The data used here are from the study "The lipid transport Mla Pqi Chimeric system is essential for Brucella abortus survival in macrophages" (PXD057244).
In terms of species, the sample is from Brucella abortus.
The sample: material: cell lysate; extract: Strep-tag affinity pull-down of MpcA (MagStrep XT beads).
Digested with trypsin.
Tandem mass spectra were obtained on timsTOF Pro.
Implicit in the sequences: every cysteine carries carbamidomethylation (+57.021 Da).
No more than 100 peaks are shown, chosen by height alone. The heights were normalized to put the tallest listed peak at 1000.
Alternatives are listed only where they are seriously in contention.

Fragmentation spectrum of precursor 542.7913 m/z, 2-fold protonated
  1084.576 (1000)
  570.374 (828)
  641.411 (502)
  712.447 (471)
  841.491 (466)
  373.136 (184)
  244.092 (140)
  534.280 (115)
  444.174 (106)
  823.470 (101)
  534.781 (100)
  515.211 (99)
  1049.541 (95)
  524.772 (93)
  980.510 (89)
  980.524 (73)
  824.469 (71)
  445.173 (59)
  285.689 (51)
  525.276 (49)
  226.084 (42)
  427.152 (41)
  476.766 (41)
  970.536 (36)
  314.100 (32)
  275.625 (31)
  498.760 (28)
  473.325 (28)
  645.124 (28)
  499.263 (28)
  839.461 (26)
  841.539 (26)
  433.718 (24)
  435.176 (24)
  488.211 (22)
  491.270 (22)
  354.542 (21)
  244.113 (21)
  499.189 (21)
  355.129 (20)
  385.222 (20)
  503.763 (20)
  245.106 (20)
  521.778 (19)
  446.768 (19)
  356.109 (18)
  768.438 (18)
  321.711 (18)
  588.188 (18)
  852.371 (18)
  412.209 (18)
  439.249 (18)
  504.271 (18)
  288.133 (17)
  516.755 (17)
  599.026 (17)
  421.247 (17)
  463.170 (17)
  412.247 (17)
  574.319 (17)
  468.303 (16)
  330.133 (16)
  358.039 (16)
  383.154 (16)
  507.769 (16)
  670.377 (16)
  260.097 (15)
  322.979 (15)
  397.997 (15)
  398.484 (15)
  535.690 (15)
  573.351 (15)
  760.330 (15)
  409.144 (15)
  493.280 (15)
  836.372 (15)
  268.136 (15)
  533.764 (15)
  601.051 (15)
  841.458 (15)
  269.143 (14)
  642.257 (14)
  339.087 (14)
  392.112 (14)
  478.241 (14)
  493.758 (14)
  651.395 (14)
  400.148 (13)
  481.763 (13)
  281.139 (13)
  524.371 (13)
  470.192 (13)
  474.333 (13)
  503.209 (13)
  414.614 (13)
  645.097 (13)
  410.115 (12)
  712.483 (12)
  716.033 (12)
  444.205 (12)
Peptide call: NEEAAPGIKR (99%)
Mods: none | Calculated mass: 1083.5673 Da | Mass error: +0.7 ppm | Share of listed intensity explained: 71% | Protein: Large ribosomal subunit protein bL25 (rplY, Q57BY2) | Position in protein: 113-122 | Organism: Brucella abortus | Neutral mass: 1083.568 Da | Order taken from the database: G7-R10
Fragment assignments: precursor (1084.576), y5 (570.374), y6 (641.411), y7 (712.447), y8 (841.491), b3 (373.136), b2 (244.092), precursor-NH3++ (534.280), b4 (444.174), precursor-NH3++ iso1 (534.781), b5 (515.211), b4 iso1 (445.173), y5++ (285.689), b2-H2O (226.084), b4-NH3 (427.152), y9-H2O++ (476.766), y9 (970.536), y4 (473.325), b3-H2O (355.129), b3-NH3 (356.109), y8++ (421.247), y8-H2O++ (412.247), y4 iso1 (474.333)